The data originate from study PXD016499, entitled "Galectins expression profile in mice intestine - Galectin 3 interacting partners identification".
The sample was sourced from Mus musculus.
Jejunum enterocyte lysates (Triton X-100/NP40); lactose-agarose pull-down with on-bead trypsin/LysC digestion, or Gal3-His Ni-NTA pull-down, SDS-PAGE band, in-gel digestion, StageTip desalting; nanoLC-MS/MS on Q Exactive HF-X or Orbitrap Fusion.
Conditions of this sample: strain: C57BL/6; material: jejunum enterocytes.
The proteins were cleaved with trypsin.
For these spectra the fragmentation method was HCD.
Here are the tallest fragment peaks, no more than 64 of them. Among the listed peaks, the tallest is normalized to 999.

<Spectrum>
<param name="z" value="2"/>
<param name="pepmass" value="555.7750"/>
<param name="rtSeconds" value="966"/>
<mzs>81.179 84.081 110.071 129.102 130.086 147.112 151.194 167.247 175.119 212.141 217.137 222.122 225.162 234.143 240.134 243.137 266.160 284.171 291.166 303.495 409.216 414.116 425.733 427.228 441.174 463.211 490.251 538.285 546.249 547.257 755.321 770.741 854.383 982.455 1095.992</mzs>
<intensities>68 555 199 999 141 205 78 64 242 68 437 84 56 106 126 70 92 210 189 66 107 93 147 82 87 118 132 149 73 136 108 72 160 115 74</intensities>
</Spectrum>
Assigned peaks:
- y1, 147.112
- y3, 291.166
- y5, 463.211
- y7, 755.321
- y8, 854.383
- y9, 982.455
- y1-H2O, 129.102
- y1-NH3, 130.086
- b2-NH3, 240.134
- p-NH3++, 547.257
- Imm-K-NH3, 84.081
ID: KQVEYGDSGK
How sure: 0.99
PTMs: none
Formula: C47H75N13O18
Theoretical neutral mass: 1109.5353 Da
Precursor mass error: +0.1 ppm
Explained intensity: 50%
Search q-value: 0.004
Protein's organism: Mus musculus
Precursor neutral mass: 1109.535 Da
Order not fixed by the main ion series: E4-Y5, G6-D7, S8-G9